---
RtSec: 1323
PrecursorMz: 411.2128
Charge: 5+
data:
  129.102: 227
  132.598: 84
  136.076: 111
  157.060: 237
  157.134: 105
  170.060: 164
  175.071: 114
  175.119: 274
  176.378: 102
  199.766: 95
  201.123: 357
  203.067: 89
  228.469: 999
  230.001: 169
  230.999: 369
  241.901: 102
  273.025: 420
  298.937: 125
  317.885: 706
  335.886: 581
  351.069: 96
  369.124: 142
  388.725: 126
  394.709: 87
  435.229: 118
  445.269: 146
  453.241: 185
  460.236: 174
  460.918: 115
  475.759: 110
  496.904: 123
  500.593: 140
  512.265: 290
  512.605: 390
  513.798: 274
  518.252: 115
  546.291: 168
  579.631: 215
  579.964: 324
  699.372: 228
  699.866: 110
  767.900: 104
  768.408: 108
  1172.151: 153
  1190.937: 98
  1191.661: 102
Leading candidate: SDLTTHQQDHLGKRPYR (confident)
Modified residues: none | Elemental formula: C87H138N30O28 | Monoisotopic mass: 2051.0297 Da | Precursor mass error: -1.0 ppm | Bond coverage: 9 of 16 | Measured neutral mass: 2051.028 Da
Labelled peaks: 136.076 is Y immonium; 175.071 is a2; 175.119 is y1; 203.067 is b2; 388.725 is y6^2+; 435.229 is y3; 445.269 is y7^2+; 453.241 is internal LTTH; 512.265 is y12^3+; 513.798 is y8^2+; 518.252 is b5; 579.631 is y14^3+; 579.964 is y14^3+ isotope; 699.372 is y11^2+; 767.900 is y12^2+; 768.408 is y12^2+ isotope

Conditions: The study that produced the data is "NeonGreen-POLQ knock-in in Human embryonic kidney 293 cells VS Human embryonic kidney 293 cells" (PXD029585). Sample from Homo sapiens. Sample conditions: strain: HEK-293T; material: nuclear extract; extract: mNeonGreen-Trap immunoprecipitation. Peptides were generated by digestion with trypsin. MS instrument: Orbitrap Exploris 480 | fragmentation: HCD.